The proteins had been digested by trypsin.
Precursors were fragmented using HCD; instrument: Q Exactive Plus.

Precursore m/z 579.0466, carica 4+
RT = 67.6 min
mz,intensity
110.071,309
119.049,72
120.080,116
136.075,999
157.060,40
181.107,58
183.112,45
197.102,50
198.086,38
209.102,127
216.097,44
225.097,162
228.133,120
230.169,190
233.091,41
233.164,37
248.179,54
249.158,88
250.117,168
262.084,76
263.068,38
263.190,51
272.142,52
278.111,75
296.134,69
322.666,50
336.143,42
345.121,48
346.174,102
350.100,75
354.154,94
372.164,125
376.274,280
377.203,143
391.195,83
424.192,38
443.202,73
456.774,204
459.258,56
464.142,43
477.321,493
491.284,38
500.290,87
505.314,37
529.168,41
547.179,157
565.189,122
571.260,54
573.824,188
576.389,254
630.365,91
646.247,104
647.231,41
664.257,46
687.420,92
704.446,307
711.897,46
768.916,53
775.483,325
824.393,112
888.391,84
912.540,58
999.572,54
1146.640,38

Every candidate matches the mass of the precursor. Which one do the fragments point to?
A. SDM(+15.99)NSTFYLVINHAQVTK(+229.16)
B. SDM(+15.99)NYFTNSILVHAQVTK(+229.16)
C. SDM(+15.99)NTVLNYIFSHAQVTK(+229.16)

C, i.e. SDM(+15.99)NTVLNYIFSHAQVTK(+229.16). A count of matched b and y ions gives 9 for A, 9 for B and 18 for C.

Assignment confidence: firm, 99%
Annotation: 136.075 [Imm-Y], 477.321 [y2], 775.483 [y5], 110.071 [Imm-H], 704.446 [y4], 376.274 [y1], 576.389 [y3], 456.774 [y6^2+], 230.169 [intact tag], 573.824 [y8^2+], 250.117 [int. NY-CO], 225.097 [int. SH], 547.179 [b5-H2O], 209.102 [int. HA], 372.164 [int. FSH], 565.189 [b5], 228.133 [int. LN], 120.080 [Imm-F], 646.247 [b6-H2O], 354.154 [int. FSH-H2O], 687.420 [y4-NH3], 630.365 [y9^2+], 500.290 [y7^2+], 391.195 [int. LNY], 262.084 [int. M(+15.99)N], 278.111 [int. NY], 350.100 [b3], 443.202 [int. FSHA], 296.134 [int. SHA], 912.540 [y6], 181.107 [int. HA-CO], 999.572 [y7], 768.916 [y11^2+], 197.102 [int. SH-CO], 711.897 [y10^2+], 664.257 [b6], 216.097 [int. NT], 464.142 [b4], 647.231 [b6-NH3], 424.192 [int. SHAQ], 491.284 [y7-H2O^2+], 263.068 [int. DM(+15.99)], 198.086 [int. NT-H2O], 1146.640 [y8]